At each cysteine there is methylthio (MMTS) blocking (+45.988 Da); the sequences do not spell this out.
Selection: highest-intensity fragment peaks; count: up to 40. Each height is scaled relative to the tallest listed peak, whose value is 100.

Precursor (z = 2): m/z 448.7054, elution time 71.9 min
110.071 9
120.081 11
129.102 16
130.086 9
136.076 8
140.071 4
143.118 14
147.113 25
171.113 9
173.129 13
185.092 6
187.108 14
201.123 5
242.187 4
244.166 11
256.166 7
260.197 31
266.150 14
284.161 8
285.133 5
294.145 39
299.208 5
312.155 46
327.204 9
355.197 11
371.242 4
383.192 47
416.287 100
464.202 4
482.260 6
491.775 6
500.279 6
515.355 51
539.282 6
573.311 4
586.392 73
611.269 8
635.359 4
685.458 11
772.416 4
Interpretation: GDLFACPK
Estimated confidence: 0.90
Not ruled out: none found
Formula: C39H61N9O11S2; Monoisotopic mass: 895.3932 Da; Mass error: +3.4 ppm; Matched intensity: 13%; Bond coverage: 4 of 7; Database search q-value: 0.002; Order taken from the database: G1-L3, A5-C6
Marked peaks:
110.071 9 none
120.081 11 immonium F
129.102 16 y1-H2O
130.086 9 y1-NH3
136.076 8 none
140.071 4 none
143.118 14 none
147.113 25 y1
171.113 9 none
173.129 13 none
185.092 6 none
187.108 14 none
201.123 5 none
242.187 4 none
244.166 11 y2
256.166 7 none
260.197 31 none
266.150 14 none
284.161 8 none
285.133 5 none
294.145 39 none
299.208 5 none
312.155 46 none
327.204 9 none
355.197 11 none
371.242 4 none
383.192 47 none
416.287 100 none
464.202 4 y4
482.260 6 none
491.775 6 none
500.279 6 none
515.355 51 none
539.282 6 none
573.311 4 none
586.392 73 none
611.269 8 y5
635.359 4 none
685.458 11 none
772.416 4 none

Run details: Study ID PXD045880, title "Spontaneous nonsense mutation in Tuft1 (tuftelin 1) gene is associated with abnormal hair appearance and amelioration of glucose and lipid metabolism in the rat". Source organism: Rattus norvegicus. The study asks how a spontaneous nonsense mutation in the Tuft1 gene, found in the BXH6 recombinant inbred rat strain, affects glucose and lipid metabolism. Liver proteomes of four wild-type and four Tuft1 mutant BXH6 rats were compared by label-free DDA proteomics. Liver powder solubilised in 1% SDS, reduced with TCEP, alkylated with MMTS, SP4 cleanup, Lys-C/trypsin digestion, C18 desalting; 50 cm C18 nanoLC, 120 min gradient, Orbitrap Exploris 480 DDA with FAIMS (-40/-60 V). Sample details: strain: BXH6 recombinant inbred; material: liver; genotype: Tuft1 nonsense mutant. Protein digestion was performed with trypsin. Data were collected with HCD fragmentation on Orbitrap Exploris 480.